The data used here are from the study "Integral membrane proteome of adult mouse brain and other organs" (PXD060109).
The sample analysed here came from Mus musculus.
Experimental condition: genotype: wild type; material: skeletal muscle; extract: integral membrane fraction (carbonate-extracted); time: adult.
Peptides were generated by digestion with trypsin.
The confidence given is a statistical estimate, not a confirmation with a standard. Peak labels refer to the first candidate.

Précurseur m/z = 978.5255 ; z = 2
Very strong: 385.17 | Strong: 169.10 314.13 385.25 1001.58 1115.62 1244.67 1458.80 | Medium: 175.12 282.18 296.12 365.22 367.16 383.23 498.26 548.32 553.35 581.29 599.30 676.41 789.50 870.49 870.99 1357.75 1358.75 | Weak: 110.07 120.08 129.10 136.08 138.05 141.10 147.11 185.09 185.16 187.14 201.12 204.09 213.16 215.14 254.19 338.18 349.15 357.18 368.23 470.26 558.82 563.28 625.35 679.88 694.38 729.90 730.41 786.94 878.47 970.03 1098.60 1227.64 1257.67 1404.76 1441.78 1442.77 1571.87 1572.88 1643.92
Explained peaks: y1 +R 175.12 | y3 +PL 385.25 | y4 +Y 548.32 | y5 +K 676.41 | y6 +I 789.50 | y8 +PD 1001.58 | y9 +N 1115.62 | y10 +E 1244.67 | y11 +L 1357.75 | y12 +T 1458.80 | y12++ 729.90 | y13 +I 1571.87 | y15++ +PA 870.49 | b3 +[+27.9949]-STP 314.13 | b4 +A 385.17 | b5 +I 498.26 | b6 +T 599.30 | y3-NH3 368.23 | y9-NH3 1098.60 | y10-NH3 1227.64 | y12-NH3 1441.78 | b3-H2O 296.12 | b4-H2O 367.16 | b6-H2O 581.29 | b7-H2O 694.38 | a4 357.18 | a5 470.26 | internal-PA-CO 141.10 | internal-PA 169.10 | internal-IT-CO 187.14 | internal-IT 215.14 | internal-PAI 282.18 | internal-TPAI 383.23 | internal-PAITLE 625.35 | imm Y 136.08 | y12++ isotope 730.41 | y15++ isotope 870.99 | y11 isotope 1358.75 | y12-NH3 isotope 1442.77 | y13 isotope 1572.88
Peptide call: [+27.9949]-STPAITLENPDIKYPLR
Estimated probability: 0.85
Mods: formylation on the N-terminus | Monoisotopic mass: 1955.0364 Da | Mass error: +0.0 ppm | Matched intensity: 84% | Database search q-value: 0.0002 | Protein: NADH-cytochrome b5 reductase 3 (Cyb5r3, Q9DCN2) | Location: 30-46 | Observed mass: 1955.036 Da | Residues the ladder does not order: S1-T2, P10-D11, P15-L16